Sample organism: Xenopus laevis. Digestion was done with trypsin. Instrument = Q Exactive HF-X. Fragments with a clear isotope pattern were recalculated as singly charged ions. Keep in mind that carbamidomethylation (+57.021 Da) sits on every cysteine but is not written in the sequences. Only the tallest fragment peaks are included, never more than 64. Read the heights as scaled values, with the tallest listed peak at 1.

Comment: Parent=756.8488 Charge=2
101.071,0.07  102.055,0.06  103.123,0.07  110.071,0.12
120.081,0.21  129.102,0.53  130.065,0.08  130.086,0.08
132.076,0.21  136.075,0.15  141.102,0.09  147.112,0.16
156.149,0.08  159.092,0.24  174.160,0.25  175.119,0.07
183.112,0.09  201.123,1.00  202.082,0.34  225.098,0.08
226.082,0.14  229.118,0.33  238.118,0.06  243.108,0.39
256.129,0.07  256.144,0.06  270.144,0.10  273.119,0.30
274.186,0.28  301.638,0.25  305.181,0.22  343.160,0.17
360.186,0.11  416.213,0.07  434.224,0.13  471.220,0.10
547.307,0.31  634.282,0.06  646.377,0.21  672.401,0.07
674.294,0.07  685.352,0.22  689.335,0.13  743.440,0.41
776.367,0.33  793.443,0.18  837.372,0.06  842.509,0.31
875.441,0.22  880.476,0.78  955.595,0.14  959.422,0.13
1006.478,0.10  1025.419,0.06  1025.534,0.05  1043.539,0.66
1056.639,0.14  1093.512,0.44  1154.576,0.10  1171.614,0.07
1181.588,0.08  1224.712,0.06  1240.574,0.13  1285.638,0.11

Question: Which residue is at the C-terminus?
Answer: R, arginine.

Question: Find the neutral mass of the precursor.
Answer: Computed: 1511.683 Da. Method: (m/z − 1.00728) × 2.

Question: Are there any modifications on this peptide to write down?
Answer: No reportable modification.

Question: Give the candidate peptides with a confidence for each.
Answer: SNAFSMVSGWGDVR
Confidence in the match: very strong

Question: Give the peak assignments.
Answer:
m/z 120.081: imm. F
m/z 159.092: imm. W
m/z 175.119: y1
m/z 202.082: b2
m/z 273.119: b3
m/z 274.186: y2
m/z 689.335: y6
m/z 776.367: y7
m/z 875.441: y8
m/z 1006.478: y9
m/z 1093.512: y10
m/z 1240.574: y11

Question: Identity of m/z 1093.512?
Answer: It is y10 at m/z 1093.512: the last 10 residues (SMVSGWGDVR), charge 1+.

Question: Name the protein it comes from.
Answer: Coagulation factor IX (f9.S, A4VCE8), residues 347 to 360; the same sequence is also encoded elsewhere (other genes: 1).

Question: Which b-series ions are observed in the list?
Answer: b2 and b3.